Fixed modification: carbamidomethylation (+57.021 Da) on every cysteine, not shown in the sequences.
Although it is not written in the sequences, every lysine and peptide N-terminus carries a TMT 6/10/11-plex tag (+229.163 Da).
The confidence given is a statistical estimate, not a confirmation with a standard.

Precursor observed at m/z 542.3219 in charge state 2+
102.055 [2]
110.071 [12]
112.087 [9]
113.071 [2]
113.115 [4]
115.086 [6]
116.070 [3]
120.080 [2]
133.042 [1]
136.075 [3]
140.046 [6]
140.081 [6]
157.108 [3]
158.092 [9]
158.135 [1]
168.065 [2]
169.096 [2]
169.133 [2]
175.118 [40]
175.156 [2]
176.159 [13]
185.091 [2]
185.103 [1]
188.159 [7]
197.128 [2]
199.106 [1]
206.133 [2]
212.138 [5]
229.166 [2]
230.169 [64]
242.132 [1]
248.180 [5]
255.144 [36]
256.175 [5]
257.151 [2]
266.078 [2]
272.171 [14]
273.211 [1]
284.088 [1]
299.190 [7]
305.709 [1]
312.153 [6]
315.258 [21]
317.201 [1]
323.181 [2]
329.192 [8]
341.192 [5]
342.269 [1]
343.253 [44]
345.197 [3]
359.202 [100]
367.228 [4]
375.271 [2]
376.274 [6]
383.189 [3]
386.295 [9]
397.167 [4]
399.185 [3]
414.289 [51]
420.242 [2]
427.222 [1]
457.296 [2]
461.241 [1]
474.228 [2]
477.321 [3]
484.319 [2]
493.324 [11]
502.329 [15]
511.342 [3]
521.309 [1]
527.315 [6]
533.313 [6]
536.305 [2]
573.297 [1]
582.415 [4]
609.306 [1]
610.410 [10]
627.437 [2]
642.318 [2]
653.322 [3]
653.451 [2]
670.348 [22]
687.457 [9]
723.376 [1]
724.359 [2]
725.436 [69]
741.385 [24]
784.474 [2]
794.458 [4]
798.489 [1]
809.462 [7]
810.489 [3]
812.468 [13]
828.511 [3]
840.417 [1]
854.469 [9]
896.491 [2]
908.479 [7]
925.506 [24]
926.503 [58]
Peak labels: y1 at 175.118 | y2 at 272.171 | y3 at 359.202 | y4 at 474.228 | y5 at 573.297 | y6 at 670.348 | y7 at 741.385 | b1 at 343.253 | b2 at 414.289 | b3 at 511.342 | b4 at 610.410 | b5 at 725.436 | b6 at 812.468 | y1-H2O at 157.108 | y1-NH3 at 158.092 | y2-NH3 at 255.144 | y3-H2O at 341.192 | y6-NH3 at 653.322 | y7-H2O at 723.376 | y7-NH3 at 724.359 | b6-H2O at 794.458 | a1 at 315.258 | a2 at 386.295 | a4 at 582.415 | a6 at 784.474 | precursor-H2O 2+ at 533.313 | AP internal at 169.096 | PV-CO internal at 169.133 | SP internal at 185.091 | PV internal at 197.128 | PVD internal at 312.153 | APVD internal at 383.189 | PVDS internal at 399.185 | immonium R-NH3 at 112.087 | intact tag at 230.169
Proposed peptides:
1) LAPVDSPR [99%]
Molecular formula: C45[13C]4H83N12[15N]O14; Intensity explained: 65%; Bond coverage: 7 of 7; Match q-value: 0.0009; From protein: A to I editase domain-containing protein (NEMVEDRAFT_v1g118368, A7SHE8); Protein's organism: Nematostella vectensis; Residues the ladder does not order: none

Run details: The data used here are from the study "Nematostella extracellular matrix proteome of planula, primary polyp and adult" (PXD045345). Species: Nematostella vectensis. Sample conditions: material: decellularized mesoglea (extracellular matrix). Digestion was done with trypsin. Acquisition was done on Q Exactive.